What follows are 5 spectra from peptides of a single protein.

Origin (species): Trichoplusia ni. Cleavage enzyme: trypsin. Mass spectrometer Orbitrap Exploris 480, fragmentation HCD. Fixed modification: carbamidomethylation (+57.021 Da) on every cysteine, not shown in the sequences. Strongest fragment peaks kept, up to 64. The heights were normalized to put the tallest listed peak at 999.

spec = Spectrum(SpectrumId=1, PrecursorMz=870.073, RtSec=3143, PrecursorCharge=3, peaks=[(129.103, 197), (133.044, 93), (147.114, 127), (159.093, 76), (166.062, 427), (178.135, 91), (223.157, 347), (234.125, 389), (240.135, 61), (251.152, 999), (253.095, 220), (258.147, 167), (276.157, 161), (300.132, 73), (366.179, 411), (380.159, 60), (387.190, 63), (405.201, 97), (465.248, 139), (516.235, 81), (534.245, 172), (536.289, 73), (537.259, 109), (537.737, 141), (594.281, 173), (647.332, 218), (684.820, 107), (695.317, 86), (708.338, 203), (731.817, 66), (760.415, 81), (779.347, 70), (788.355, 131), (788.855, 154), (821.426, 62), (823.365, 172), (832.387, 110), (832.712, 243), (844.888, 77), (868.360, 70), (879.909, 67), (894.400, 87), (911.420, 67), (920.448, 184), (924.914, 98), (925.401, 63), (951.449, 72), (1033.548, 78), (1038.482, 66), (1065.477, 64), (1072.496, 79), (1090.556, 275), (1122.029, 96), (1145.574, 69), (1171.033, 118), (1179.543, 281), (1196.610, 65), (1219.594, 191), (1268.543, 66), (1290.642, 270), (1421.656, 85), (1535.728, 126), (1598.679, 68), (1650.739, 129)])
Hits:
1. LHDVAGDLHDNMAEGLCIIEEEK (99%)
Peak annotations:
| m/z | ion |
|---|---|
| 129.103 | y1-H2O |
| 133.044 | Imm-C(cam) |
| 147.114 | y1 |
| 223.157 | a2 |
| 251.152 | b2 |
| 253.095 | internal HD |
| 258.147 | y2-H2O |
| 276.157 | y2 |
| 366.179 | b3 |
| 387.190 | y3-H2O |
| 405.201 | y3 |
| 465.248 | b4 |
| 516.235 | y4-H2O |
| 534.245 | y4 |
| 536.289 | b5 |
| 537.259 | b10++ |
| 594.281 | b11++ |
| 647.332 | y5 |
| 695.317 | b13++ |
| 708.338 | b7 |
| 760.415 | y6 |
| 779.347 | b15-H2O++ |
| 788.355 | b15++ |
| 788.855 | b15++ M+1 |
| 821.426 | b8 |
| 832.387 | y22+++ |
| 844.888 | b16++ |
| 894.400 | y15++ |
| 920.448 | y7 |
| 924.914 | b17++ |
| 1072.496 | y19++ |
| 1090.556 | y9 |
| 1122.029 | y20++ |
| 1171.033 | y21-NH3++ |
| 1179.543 | y21++ |
| 1219.594 | y10 |
| 1290.642 | y11 |
| 1535.728 | y13 |
| 1650.739 | y14 |

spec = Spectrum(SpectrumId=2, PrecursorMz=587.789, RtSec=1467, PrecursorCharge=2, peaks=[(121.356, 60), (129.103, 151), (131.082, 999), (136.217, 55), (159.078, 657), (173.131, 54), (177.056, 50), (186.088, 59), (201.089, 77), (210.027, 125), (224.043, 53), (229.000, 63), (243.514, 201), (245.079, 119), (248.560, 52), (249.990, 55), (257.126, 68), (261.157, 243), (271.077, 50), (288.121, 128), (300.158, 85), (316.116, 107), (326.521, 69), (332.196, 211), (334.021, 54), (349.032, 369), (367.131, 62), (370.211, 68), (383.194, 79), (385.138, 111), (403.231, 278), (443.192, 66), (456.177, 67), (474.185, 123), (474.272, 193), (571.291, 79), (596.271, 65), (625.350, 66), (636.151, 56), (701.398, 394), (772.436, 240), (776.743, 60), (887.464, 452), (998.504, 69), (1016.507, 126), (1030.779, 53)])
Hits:
1. SAEDAINAAANK (99%)
Peak annotations:
| m/z | ion |
|---|---|
| 129.103 | y1-H2O |
| 131.082 | a2 |
| 159.078 | b2 |
| 186.088 | internal NA |
| 201.089 | internal AE |
| 245.079 | internal ED |
| 257.126 | internal NAA |
| 261.157 | y2 |
| 288.121 | b3 |
| 300.158 | internal DAI |
| 316.116 | internal AED |
| 332.196 | y3 |
| 370.211 | internal AINA |
| 385.138 | b4-H2O |
| 403.231 | y4 |
| 456.177 | b5-H2O |
| 474.185 | b5 |
| 474.272 | y5 |
| 571.291 | y6-NH3 |
| 701.398 | y7 |
| 772.436 | y8 |
| 887.464 | y9 |
| 998.504 | y10-H2O |
| 1016.507 | y10 |

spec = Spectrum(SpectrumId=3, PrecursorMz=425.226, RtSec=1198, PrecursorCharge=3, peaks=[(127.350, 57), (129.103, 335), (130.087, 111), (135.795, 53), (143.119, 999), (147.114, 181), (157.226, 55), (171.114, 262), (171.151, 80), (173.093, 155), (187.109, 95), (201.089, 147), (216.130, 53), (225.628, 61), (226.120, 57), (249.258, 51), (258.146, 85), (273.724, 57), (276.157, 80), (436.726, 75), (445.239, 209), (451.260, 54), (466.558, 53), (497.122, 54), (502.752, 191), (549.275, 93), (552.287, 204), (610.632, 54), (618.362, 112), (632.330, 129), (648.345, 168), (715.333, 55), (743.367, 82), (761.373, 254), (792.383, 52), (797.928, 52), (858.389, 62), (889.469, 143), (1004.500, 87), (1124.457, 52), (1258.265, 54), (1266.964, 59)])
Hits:
1. AVVDKENEIEK (99%)
Peak annotations:
| m/z | ion |
|---|---|
| 129.103 | y1-H2O |
| 130.087 | y1-NH3 |
| 143.119 | a2 |
| 147.114 | y1 |
| 171.114 | b2 |
| 258.146 | y2-H2O |
| 276.157 | y2 |
| 436.726 | y7-NH3++ |
| 445.239 | y7++ |
| 502.752 | y8++ |
| 552.287 | y9++ |
| 632.330 | y5 |
| 743.367 | y6-H2O |
| 761.373 | y6 |
| 889.469 | y7 |
| 1004.500 | y8 |

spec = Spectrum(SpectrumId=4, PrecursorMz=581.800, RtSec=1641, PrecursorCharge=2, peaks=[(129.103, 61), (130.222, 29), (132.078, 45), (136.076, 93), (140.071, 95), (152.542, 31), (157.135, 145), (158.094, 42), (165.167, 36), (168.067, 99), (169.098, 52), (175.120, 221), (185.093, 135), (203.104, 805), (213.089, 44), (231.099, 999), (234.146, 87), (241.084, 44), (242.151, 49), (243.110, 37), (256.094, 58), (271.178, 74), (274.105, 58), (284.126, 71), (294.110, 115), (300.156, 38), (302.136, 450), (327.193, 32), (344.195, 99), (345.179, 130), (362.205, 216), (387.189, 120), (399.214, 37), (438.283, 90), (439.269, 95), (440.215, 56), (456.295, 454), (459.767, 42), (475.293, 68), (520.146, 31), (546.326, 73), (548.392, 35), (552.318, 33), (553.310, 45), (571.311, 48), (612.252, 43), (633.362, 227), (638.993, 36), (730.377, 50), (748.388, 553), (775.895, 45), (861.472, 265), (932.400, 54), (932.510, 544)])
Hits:
1. TEAIDSAIQSK (99%)
Peak annotations:
| m/z | ion |
|---|---|
| 129.103 | y1-H2O |
| 203.104 | a2 |
| 213.089 | b2-H2O |
| 231.099 | b2 |
| 234.146 | y2 |
| 242.151 | internal IQ |
| 256.094 | internal DSA-H2O |
| 274.105 | internal DSA |
| 284.126 | b3-H2O |
| 300.156 | internal AID |
| 302.136 | b3 |
| 344.195 | y3-H2O |
| 345.179 | y3-NH3 |
| 362.205 | y3 |
| 387.189 | internal AIDS |
| 475.293 | y4 |
| 546.326 | y5 |
| 633.362 | y6 |
| 730.377 | y7-H2O |
| 748.388 | y7 |
| 861.472 | y8 |
| 932.510 | y9 |

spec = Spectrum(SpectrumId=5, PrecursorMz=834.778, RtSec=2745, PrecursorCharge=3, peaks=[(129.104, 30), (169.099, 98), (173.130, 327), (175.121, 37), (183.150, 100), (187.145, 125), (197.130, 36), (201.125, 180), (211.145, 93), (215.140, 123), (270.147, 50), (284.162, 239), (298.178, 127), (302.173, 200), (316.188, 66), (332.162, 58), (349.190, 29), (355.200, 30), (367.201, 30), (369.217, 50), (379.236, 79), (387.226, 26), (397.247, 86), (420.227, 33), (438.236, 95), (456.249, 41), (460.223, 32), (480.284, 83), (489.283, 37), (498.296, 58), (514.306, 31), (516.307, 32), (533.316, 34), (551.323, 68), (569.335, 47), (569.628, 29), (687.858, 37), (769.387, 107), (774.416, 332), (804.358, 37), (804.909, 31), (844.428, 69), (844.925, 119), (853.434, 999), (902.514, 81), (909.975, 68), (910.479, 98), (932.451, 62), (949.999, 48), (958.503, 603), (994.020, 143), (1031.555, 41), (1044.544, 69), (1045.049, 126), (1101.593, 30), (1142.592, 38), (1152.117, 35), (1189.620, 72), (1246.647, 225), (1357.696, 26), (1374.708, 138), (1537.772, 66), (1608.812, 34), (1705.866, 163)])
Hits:
1. SITLTAPLPAYQGGTEKPSTSNLR (99%)
Peak annotations:
| m/z | ion |
|---|---|
| 169.099 | internal AP |
| 173.130 | a2 |
| 175.121 | y1 |
| 183.150 | internal PL-CO |
| 187.145 | internal IT-CO |
| 197.130 | internal IT-H2O |
| 201.125 | b2 |
| 211.145 | internal PL |
| 215.140 | internal IT |
| 270.147 | internal TAP |
| 284.162 | b3-H2O |
| 298.178 | internal TLT-H2O |
| 302.173 | b3 |
| 316.188 | internal TLT |
| 332.162 | internal PAY |
| 355.200 | internal EKP |
| 379.236 | internal APLP |
| 387.226 | internal TLTA |
| 397.247 | b4-H2O |
| 456.249 | internal TEKP |
| 460.223 | internal PAYQ |
| 489.283 | y4 |
| 498.296 | b5-H2O |
| 516.307 | b5 |
| 569.335 | b6-H2O |
| 687.858 | y13++ |
| 769.387 | y14++ |
| 774.416 | y7 |
| 804.909 | y15++ |
| 844.428 | y16-H2O++ |
| 844.925 | y16-NH3++ |
| 853.434 | y16++ |
| 902.514 | y8 |
| 909.975 | y17++ |
| 910.479 | y17++ M+1 |
| 949.999 | y18-NH3++ |
| 958.503 | y18++ |
| 994.020 | y19++ |
| 1031.555 | y9 |
| 1044.544 | y20++ |
| 1045.049 | y20++ M+1 |
| 1189.620 | y11 |
| 1246.647 | y12 |
| 1374.708 | y13 |
| 1537.772 | y14 |
| 1608.812 | y15 |
| 1705.866 | y16 |

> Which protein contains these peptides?
Ankyrin-1-like isoform X1 (LOC113497879, A0A7E5VYS0).